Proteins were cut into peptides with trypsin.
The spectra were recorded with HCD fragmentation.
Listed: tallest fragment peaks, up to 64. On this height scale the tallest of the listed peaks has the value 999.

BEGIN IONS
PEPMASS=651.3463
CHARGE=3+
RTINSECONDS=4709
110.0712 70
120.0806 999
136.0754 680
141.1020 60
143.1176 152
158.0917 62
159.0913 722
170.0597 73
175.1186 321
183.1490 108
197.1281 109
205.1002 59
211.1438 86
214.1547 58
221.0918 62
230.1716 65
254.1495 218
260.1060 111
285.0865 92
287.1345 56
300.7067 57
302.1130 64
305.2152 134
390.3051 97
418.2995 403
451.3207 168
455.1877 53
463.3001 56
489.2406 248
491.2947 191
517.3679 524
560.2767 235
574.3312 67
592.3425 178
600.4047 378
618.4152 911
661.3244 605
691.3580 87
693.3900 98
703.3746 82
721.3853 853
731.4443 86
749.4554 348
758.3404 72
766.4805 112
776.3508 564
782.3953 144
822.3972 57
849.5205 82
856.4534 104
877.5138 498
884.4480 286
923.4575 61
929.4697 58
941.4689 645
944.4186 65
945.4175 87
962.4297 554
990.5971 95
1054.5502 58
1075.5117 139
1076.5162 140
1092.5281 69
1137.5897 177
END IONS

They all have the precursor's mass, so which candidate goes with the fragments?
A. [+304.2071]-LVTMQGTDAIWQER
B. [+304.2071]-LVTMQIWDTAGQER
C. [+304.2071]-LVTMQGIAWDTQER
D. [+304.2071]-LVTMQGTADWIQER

Answer B: [+304.2071]-LVTMQIWDTAGQER. In terms of matched b and y ions, the counts are 7 for A, 13 for B, 7 for C and 7 for D.

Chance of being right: 0.99
Ions assigned:
m/z 158.09: y1-NH3
m/z 159.09: imm W
m/z 175.12: y1
m/z 260.11: int. MQ
m/z 287.13: y2-NH3
m/z 302.11: int. WD
m/z 305.22: intact tag
m/z 390.31: a1
m/z 418.30: b1
m/z 489.24: y4
m/z 517.37: b2
m/z 560.28: y5
m/z 600.40: b3-H2O
m/z 618.42: b3
m/z 661.32: y6
m/z 731.44: b4-H2O
m/z 749.46: b4
m/z 758.34: y7-H2O
m/z 776.35: y7
m/z 849.52: a5
m/z 877.51: b5
m/z 944.42: y8-H2O
m/z 962.43: y8
m/z 990.60: b6
m/z 1075.51: y9
m/z 1076.52: y9 isotope